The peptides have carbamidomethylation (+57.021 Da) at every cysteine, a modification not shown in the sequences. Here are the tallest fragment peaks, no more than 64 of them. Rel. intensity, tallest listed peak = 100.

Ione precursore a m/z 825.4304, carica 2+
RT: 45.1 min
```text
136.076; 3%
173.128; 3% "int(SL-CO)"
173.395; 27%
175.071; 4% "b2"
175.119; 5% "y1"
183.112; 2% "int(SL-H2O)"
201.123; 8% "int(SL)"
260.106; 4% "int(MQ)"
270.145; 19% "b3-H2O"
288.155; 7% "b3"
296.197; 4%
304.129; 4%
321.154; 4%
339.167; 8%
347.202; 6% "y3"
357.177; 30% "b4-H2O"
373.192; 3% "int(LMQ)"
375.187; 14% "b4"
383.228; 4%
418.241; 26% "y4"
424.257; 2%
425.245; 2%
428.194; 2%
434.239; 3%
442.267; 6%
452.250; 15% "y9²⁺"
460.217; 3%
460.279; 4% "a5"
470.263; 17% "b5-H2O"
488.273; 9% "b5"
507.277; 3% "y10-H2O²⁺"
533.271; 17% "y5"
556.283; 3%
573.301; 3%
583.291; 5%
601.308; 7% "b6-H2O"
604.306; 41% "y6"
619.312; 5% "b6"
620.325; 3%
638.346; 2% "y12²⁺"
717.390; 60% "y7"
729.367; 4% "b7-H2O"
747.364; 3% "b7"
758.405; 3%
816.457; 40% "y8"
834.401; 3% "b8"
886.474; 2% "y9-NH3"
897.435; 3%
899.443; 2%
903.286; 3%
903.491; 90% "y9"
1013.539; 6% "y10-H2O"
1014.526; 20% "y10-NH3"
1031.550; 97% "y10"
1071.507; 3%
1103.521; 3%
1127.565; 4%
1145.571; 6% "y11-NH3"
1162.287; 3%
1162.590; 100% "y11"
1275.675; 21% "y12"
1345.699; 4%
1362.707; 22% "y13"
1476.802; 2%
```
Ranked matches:
1. SSLSLMQSVIADATAR: 0.99
Calculated monoisotopic mass: 1648.8454 Da | Mass error: +0.5 ppm | Explained intensity: 86% | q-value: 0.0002 | Protein: Pseudomonalisin (pcp4, A0A0D8FTV2) | Organism: Ferrimicrobium acidiphilum | Order taken from the database: T14-A15

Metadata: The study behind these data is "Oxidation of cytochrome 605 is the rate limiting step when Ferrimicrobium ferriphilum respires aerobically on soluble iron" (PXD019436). Sample origin: Ferrimicrobium acidiphilum DSM 19497. Experimental condition: run type: fraction series; strain: DSM 19497; material: cells; fraction: basic reverse phase fraction 03. The peptides result from digestion with trypsin. The peptide ions were fragmented by HCD; the mass spectrometer was Orbitrap Fusion.